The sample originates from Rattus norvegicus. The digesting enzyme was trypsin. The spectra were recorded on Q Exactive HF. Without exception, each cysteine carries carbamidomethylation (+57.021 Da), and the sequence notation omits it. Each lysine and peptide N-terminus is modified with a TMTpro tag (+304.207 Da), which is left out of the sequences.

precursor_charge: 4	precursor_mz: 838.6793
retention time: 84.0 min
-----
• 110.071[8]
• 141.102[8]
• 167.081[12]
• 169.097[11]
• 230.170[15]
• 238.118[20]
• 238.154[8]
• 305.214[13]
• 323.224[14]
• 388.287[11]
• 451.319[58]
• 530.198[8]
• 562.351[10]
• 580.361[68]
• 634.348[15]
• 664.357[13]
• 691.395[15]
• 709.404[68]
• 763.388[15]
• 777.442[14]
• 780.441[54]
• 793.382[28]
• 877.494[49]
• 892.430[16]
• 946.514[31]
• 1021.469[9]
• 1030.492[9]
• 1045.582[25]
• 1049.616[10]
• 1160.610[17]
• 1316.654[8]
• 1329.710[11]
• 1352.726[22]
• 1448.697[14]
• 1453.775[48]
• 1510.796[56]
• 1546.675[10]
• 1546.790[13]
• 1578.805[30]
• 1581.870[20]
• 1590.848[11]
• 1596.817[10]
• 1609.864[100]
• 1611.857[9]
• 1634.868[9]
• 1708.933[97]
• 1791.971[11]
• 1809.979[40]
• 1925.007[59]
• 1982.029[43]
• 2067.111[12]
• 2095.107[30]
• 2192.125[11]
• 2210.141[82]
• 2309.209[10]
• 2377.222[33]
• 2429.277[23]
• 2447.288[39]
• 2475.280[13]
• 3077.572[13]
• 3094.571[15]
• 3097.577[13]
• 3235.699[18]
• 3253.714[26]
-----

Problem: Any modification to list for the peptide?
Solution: Yes, the peptide bears phosphorylation on S18.

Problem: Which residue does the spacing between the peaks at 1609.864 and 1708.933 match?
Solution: The gap equals 99.069 and corresponds to valine (V), which has a residue mass of 99.068.

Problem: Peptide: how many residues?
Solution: It contains 23 residues.

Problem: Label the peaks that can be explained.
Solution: 451.319 y(1) +K; 580.361 y(2) +E; 709.404 y(3) +E; 780.441 y(4) +A; 877.494 y(5) +P; 634.348 b(4); 763.388 b(5) +E; 892.430 b(6) +E; 1021.469 b(7) +E; 1453.775 b(8) +K; 1510.796 b(9) +G; 1609.864 b(10) +V; 1708.933 b(11) +V; 1809.979 b(12) +T; 562.351 y(2)-H2O; 691.395 y(3)-H2O; 946.514 y(6)-H3PO4; 1045.582 y(7)-H3PO4; 1160.610 y(8)-H3PO4; 1791.971 b(12)-H2O; 2192.125 b(16)-NH3; 1581.870 a(10); 141.102 int(PA-CO); 169.097 int(PA); 305.214 intact tag

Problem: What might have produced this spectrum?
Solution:
  GSGQEEEKGVVTNGLDVS(ph)PAEEK: 90%

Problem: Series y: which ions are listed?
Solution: y1, y2, y3, y4 and y5.